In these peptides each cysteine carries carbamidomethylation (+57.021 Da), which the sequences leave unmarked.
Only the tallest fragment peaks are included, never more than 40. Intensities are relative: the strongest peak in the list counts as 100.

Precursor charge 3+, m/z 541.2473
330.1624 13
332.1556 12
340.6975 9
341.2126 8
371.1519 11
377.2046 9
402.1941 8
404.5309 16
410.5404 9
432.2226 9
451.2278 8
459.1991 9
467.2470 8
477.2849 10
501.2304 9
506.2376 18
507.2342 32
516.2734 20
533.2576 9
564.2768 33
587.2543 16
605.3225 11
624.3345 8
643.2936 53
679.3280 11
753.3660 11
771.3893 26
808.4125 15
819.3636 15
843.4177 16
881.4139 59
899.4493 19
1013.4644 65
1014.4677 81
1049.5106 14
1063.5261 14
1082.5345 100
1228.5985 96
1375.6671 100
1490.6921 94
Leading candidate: MDFTLDQKHEMAR
Confidence in the match: 0.99
Elemental formula: C68H108N20O22S2
Error: -11.6 ppm
Cleavages seen: 9 of 12
Residues whose order the peaks leave open: E10-R13
Fragment assignments: y4 at 506.2376, y5 at 643.2936, y6 at 771.3893, y7 at 899.4493, y8 at 1014.4677, y9++ at 564.2768, y10 at 1228.5985, y11 at 1375.6671, y12 at 1490.6921, y6-H2O at 753.3660, y11-H2O++ at 679.3280, internal-TLD at 330.1624

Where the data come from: The protein sample was treated with trypsin for digestion.